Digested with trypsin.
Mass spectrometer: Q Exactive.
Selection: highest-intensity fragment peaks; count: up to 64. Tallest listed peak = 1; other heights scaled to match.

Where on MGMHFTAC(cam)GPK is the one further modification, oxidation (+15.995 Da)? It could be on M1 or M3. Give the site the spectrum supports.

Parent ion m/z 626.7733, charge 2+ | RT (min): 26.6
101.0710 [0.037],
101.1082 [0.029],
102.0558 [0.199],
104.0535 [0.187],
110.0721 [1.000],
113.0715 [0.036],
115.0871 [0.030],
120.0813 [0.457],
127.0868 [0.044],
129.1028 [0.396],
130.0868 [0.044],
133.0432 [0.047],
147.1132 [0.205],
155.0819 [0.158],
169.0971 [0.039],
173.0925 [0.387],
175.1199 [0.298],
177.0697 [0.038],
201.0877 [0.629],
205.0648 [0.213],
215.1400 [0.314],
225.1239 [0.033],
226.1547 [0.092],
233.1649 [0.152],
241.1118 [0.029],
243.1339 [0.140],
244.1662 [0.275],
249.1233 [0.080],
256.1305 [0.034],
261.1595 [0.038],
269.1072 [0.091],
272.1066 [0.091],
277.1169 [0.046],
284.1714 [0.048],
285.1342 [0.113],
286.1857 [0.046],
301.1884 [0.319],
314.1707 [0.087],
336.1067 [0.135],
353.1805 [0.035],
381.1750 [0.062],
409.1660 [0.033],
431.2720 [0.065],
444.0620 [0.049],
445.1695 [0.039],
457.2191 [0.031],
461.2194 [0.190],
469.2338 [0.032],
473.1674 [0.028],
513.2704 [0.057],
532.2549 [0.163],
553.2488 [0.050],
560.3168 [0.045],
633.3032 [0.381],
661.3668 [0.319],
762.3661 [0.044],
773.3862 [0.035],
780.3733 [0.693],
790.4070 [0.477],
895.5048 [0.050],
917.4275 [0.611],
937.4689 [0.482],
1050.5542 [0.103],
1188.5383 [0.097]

M1, not M3, is consistent with b2 at 205.0648 and y10^2 at 553.2488. Answer: M1 (M(ox)GMHFTAC(cam)GPK).

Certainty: 90%
Assigned peaks:
ion	m/z
K immonium	101.1082
M immonium	104.0535
H immonium	110.0721
F immonium	120.0813
int. GP-CO	127.0868
y1-H2O	129.1028
y1-NH3	130.0868
C(cam) immonium	133.0432
y1	147.1132
int. GP	155.0819
int. TA	173.0925
a2	177.0697
b2	205.0648
y2-H2O	226.1547
int. MH-CO	241.1118
y2	244.1662
int. FT	249.1233
int. MH	269.1072
b3-CH4SO	272.1066
int. HF	285.1342
y3	301.1884
b3	336.1067
b4-CH4SO	409.1660
a4	445.1695
int. HFTA	457.2191
y4	461.2194
b4	473.1674
y5	532.2549
y10^2	553.2488
y6	633.3032
y7-H2O	762.3661
y7	780.3733
y8	917.4275
Probable second peptide in the scan: AELFETEQKR (2+, m/z 625.82): y1 175.1199, b2 201.0877, b3 314.1707, y3 431.2720, y4 560.3168, y5 661.3668, y6 790.4070, y8 1050.5542